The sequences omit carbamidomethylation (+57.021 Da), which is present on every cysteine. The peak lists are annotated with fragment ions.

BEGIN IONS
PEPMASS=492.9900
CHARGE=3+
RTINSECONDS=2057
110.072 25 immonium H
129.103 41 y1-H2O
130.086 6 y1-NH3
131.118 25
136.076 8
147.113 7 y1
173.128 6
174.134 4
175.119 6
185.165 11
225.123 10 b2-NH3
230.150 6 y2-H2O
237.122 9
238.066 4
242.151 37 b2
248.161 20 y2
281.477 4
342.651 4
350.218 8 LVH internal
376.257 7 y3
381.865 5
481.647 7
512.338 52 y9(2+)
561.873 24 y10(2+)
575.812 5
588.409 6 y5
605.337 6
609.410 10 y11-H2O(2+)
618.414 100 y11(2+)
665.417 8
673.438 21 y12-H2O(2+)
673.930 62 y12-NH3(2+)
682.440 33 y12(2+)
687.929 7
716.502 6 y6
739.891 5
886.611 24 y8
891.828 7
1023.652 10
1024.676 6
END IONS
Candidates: {"IQLVHGLKLVKTK": "90%"}
Chemical formula: C69H125N19O16; Calculated mass: 1475.9552 Da; Error: -4.7 ppm; Share of listed intensity explained: 77%; Bond coverage: 10 of 12; From protein: Synaptotagmin-17 (SYT17, Q9BSW7); Residues: 363-375; Protein's organism: Homo sapiens

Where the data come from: The sample analysed here came from Homo sapiens. Digestion enzyme: trypsin. Fragmentation method: HCD.